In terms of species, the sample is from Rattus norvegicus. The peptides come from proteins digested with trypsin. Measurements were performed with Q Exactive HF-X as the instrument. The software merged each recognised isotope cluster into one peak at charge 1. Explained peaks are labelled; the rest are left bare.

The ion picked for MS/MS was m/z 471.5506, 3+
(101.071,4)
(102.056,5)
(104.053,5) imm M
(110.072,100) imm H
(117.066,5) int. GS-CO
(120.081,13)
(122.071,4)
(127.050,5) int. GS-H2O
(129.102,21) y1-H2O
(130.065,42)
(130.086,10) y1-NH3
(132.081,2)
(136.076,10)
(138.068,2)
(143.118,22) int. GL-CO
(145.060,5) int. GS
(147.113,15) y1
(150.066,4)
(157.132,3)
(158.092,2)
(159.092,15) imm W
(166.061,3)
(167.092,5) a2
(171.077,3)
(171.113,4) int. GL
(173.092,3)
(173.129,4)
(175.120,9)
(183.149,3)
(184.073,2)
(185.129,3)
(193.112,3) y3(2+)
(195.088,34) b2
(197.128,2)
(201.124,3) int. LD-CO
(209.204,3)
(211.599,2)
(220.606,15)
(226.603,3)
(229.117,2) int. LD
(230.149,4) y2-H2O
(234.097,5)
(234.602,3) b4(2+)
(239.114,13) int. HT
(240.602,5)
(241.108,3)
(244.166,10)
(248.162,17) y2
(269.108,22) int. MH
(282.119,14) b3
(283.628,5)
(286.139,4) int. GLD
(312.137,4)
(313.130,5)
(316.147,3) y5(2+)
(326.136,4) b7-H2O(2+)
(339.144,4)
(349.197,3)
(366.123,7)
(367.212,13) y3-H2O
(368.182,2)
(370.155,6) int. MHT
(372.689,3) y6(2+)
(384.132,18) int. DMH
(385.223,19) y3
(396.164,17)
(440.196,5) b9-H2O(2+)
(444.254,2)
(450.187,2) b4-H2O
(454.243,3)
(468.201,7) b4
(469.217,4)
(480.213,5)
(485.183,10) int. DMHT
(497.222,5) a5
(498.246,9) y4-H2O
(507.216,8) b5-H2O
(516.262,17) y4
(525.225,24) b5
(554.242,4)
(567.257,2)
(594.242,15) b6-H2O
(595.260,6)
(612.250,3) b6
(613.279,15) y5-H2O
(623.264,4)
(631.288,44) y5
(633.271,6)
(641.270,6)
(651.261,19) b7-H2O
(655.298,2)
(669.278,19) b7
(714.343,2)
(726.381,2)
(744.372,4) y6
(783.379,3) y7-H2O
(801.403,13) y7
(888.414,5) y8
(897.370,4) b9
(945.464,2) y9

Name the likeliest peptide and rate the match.
* HGSWGSGLDMHTK (99%)